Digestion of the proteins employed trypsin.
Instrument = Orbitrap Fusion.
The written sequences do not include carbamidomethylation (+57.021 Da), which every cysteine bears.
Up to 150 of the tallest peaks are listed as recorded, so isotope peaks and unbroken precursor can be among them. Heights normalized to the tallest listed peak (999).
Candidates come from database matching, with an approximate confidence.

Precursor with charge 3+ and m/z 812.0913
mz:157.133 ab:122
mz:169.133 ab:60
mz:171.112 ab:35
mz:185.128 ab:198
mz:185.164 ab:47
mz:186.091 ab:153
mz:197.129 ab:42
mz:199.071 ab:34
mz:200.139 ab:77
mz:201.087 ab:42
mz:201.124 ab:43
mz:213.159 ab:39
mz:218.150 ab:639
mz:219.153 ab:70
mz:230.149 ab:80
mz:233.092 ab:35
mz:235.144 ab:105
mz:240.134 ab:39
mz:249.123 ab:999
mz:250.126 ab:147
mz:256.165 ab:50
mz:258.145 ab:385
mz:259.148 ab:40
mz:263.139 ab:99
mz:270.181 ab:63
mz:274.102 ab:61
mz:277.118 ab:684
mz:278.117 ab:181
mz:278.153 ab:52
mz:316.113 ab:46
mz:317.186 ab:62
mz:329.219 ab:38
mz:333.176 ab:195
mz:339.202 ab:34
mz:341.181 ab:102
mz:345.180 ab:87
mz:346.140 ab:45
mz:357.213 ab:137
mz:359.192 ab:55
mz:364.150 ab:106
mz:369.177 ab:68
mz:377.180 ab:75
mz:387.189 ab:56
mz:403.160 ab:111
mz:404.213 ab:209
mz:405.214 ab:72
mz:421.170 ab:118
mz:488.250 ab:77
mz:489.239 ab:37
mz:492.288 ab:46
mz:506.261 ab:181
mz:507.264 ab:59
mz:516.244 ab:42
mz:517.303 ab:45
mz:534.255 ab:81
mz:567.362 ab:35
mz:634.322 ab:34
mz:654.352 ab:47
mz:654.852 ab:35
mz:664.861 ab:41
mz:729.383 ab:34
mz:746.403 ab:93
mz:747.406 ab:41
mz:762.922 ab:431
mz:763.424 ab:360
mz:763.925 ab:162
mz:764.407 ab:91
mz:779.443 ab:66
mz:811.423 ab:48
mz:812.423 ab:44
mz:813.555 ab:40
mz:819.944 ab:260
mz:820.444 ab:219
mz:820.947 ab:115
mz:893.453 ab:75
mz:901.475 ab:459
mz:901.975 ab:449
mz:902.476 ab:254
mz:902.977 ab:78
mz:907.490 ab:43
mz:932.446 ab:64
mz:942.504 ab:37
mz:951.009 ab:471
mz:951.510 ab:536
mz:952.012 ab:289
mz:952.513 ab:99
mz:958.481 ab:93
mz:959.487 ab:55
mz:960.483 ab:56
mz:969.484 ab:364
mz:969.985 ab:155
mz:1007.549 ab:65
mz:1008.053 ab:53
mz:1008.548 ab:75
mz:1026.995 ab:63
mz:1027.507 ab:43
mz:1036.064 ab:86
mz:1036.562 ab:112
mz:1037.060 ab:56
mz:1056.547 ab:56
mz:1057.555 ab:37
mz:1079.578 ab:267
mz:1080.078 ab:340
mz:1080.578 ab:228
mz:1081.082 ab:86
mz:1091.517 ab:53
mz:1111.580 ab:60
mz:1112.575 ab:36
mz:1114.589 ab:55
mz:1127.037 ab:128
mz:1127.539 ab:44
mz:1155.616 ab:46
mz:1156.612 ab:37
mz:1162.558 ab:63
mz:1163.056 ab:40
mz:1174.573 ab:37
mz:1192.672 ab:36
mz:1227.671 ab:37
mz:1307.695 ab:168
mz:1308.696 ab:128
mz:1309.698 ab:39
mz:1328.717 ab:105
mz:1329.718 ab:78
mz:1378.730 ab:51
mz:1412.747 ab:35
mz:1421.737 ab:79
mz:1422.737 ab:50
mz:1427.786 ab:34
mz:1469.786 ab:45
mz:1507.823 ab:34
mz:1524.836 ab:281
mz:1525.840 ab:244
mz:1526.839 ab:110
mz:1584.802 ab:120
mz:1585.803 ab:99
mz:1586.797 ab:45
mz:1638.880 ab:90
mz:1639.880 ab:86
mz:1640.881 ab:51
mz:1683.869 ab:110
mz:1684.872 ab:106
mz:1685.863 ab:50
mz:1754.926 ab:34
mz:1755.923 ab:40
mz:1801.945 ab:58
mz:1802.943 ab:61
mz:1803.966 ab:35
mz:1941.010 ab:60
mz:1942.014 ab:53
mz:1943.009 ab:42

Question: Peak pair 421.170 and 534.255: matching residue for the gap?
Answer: The observed gap, 113.085, agrees with the residue mass of leucine or isoleucine (L/I), 113.084.

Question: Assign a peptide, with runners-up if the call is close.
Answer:
1) FESGIVYNPVTLRPDQTIADAK (99%)

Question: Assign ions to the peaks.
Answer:
mz,ion
157.133,int IA-CO
169.133,int PV-CO
171.112,int GI
185.128,int IA
185.164,int IV-CO
197.129,int PV
200.139,y2-H2O+
201.124,y2-NH3+
213.159,int IV
218.150,y2+
219.153,y2+ isotope
235.144,int VY-CO
240.134,int SGI-H2O
249.123,a2+
250.126,a2+ isotope
258.145,int SGI
259.148,int SGI isotope
263.139,int VY
270.181,int GIV
274.102,int ESG
277.118,b2+
333.176,y3+
346.140,b3-H2O+
357.213,int SGIV
364.150,b3+
377.180,int VYN
387.189,y4-NH3+
403.160,b4-H2O+
404.213,y4+
405.214,y4+ isotope
421.170,b4+
506.261,a5+
507.264,a5+ isotope
516.244,b5-H2O+
517.303,y5+
534.255,b5+
567.362,int PVTLR
664.861,y12++
729.383,y7-NH3+
746.403,y7+
747.406,y7+ isotope
762.922,y14++
763.424,y14++ isotope
763.925,y14++ 2nd isotope
819.944,y15++
820.444,y15++ isotope
820.947,y15++ 2nd isotope
901.475,y16++
901.975,y16++ isotope
902.476,y16++ 2nd isotope
902.977,y16++ 3rd isotope
942.504,y17-NH3++
951.009,y17++
951.510,y17++ isotope
952.012,y17++ 2nd isotope
952.513,y17++ 3rd isotope
958.481,y9+
959.487,y9+ isotope
960.483,y9+ 2nd isotope
1007.549,y18++
1008.053,y18++ isotope
1008.548,y18++ 2nd isotope
1036.064,y19++
1036.562,y19++ isotope
1037.060,y19++ 2nd isotope
1079.578,y20++
1080.078,y20++ isotope
1080.578,y20++ 2nd isotope
1081.082,y20++ 3rd isotope
1114.589,y10+
1227.671,y11+
1328.717,y12+
1329.718,y12+ isotope
1427.786,y13+
1507.823,y14-NH3+
1524.836,y14+
1525.840,y14+ isotope
1526.839,y14+ 2nd isotope
1638.880,y15+
1639.880,y15+ isotope
1640.881,y15+ 2nd isotope
1801.945,y16+
1802.943,y16+ isotope

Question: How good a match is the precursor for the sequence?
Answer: Error in ppm: -0.8 (calculated m/z 812.0919).